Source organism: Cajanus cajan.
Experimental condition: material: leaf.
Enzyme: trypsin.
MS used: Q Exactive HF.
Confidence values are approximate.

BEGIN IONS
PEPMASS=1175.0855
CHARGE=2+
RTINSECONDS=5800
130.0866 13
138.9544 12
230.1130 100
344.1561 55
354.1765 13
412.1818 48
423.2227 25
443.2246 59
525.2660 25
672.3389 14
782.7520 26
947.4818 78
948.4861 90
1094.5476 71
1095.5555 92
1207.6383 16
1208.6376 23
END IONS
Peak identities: b2 at 230.11, y9 isotope at 1095.56, y8 isotope at 948.49, y8 at 947.48, y9 at 1094.55, b4 at 443.22, b3 at 344.16, int. PNEA at 412.18, y3 at 423.22, b5-NH3 at 525.27, y10 isotope at 1208.64, y10 at 1207.64, int. PNEAIF at 672.34, y1-NH3 at 130.09
Candidates:
1. TQNVVEDDQIIFPNEAIFEK | good, 90%
Chemical formula: C105H161N25O36; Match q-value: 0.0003; Source protein: Proteasomal ubiquitin receptor ADRM1 (KK1_023896, A0A151TKG9); Neutral mass: 2348.156 Da; Order not shown by the fragments: T1-Q2, V5-I10, P13-I17, F18-K20